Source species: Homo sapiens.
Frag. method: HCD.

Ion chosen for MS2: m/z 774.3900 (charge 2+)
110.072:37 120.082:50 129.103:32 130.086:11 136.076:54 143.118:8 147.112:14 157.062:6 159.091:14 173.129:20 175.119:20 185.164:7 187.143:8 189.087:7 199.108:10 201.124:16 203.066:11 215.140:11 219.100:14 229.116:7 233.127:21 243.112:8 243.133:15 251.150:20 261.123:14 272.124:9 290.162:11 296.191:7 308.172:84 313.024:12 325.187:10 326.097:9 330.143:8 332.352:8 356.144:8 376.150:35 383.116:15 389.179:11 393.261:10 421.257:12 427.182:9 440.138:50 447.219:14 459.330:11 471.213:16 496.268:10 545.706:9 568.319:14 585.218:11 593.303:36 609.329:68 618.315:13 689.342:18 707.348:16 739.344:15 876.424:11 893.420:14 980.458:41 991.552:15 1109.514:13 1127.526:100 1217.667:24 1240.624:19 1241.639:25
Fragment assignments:
ion	m/z
immonium H	110.072
immonium F	120.082
immonium Y	136.076
a2	143.118
immonium W	159.091
y1	175.119
internal-LH	251.150
b3-H2O	290.162
b3	308.172
a4	393.261
b4	421.257
y7(2+)	447.219
b5	568.319
y5	593.303
y11(2+)	689.342
y6	707.348
y7	893.420
y8	980.458
y9-H2O	1109.514
y9	1127.526
y10	1240.624
Hits:
1. GLHLFSWNPSYAR - 0.99
PTMs: none; Monoisotopic mass: 1546.7681 Da; Precursor mass error: -1.7 ppm; Explained intensity: 48%; Bond coverage: 8 of 12; From protein: Lactadherin (MFGE8, Q08431); Protein positions: 256-268; Residues whose order the peaks leave open: G1-L2, P9-A12